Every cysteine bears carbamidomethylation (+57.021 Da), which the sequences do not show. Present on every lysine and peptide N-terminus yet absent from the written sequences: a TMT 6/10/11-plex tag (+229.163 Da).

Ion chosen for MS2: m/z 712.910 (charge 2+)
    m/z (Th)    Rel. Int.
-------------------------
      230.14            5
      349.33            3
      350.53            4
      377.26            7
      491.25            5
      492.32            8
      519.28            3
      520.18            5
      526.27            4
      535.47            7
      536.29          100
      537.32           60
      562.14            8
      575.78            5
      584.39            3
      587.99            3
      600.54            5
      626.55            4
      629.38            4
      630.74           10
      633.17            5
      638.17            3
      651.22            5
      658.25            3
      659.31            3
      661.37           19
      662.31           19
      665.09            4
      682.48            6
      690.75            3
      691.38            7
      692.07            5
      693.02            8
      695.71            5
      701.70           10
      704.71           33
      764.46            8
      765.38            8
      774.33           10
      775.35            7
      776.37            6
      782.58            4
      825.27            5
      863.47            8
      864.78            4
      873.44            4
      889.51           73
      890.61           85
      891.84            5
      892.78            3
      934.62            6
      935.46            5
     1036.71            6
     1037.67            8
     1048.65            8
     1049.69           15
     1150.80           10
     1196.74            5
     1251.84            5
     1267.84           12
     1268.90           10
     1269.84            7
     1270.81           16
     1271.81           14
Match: FNAVLDFLTR
Posterior probability: 99%
Runners-up: none close
Formula: C64[13C]4H106N15[15N]O17; Calculated monoisotopic mass: 1423.8026 Da; Bond coverage: 6 of 9; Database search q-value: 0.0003; Species: Paratrimastix pyriformis; Measured neutral mass: 1423.805 Da
Assignments: 349.33 a1, 377.26 b1, 491.25 b2, 519.28 y4-NH3, 536.29 y4, 562.14 b3, 661.37 b4, 704.71 prec-NH3++, 764.46 y6, 774.33 b5, 863.47 y7, 889.51 b6, 934.62 y8, 1048.65 y9

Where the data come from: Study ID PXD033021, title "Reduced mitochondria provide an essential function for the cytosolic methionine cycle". The material is from Paratrimastix pyriformis. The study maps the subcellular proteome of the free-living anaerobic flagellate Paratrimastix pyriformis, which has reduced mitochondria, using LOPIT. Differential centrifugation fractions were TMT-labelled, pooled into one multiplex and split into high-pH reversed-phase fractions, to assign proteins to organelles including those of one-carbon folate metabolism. Sample conditions: material: cells; tmt channels: differential centrifugation subcellular fractions (LOPIT). Protease for the digest: trypsin. These are CID spectra acquired on Orbitrap Fusion. Fragment masses are of low resolution, good to about 0.5 m/z.